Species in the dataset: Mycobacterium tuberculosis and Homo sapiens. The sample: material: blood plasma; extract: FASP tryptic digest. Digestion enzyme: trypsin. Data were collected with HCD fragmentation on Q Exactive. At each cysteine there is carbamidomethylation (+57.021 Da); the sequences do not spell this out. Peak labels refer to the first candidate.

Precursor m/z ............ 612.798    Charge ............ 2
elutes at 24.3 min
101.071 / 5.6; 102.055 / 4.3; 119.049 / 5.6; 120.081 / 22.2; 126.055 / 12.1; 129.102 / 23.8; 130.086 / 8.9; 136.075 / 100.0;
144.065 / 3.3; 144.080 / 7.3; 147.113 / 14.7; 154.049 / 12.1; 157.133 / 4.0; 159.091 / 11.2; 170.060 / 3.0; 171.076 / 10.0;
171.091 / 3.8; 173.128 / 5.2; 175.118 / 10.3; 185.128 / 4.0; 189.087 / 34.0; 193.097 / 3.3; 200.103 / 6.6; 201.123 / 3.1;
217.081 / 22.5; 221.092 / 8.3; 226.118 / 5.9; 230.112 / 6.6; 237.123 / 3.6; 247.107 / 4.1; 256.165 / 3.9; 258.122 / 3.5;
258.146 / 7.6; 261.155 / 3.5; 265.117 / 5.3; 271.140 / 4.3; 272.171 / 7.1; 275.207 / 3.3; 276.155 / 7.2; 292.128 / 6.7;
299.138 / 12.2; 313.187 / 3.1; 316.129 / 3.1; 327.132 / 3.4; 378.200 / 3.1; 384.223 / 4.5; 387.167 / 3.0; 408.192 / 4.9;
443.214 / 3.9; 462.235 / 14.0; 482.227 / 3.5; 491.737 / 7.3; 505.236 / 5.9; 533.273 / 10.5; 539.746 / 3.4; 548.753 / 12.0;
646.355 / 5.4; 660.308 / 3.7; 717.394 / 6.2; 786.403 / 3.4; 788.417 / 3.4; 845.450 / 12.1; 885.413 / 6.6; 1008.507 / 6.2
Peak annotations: 147.113 y1 +K | 276.155 y2 +E | 462.235 y3 +W | 533.273 y4 +A | 646.355 y5 +L | 717.394 y6 +A | 845.450 y8 +GA | 1008.507 y9 +Y | 217.081 b2 +SE | 129.102 y1-H2O | 130.086 y1-NH3 | 258.146 y2-H2O | 189.087 a2 | 157.133 internal AL-CO | 185.128 internal AL | 193.097 internal YG-CO | 200.103 internal GAA | 221.092 internal YG | 256.165 internal AAL | 258.122 internal AW | 292.128 internal YGA | 313.187 internal GAAL | 316.129 internal WE | 387.167 internal AWE | 102.055 Imm-E | 136.075 Imm-Y | 159.091 Imm-W
Top candidate: SEYGAALAWEK
ID confidence: firm
Lower-ranked matches: none close
Modified residues: none
Explained intensity: 60%
From protein: Complement component C6 (C6, P13671)
Location: 449-459
Protein's organism: Homo sapiens
Residues whose order the peaks leave open: S1-E2, G4-A5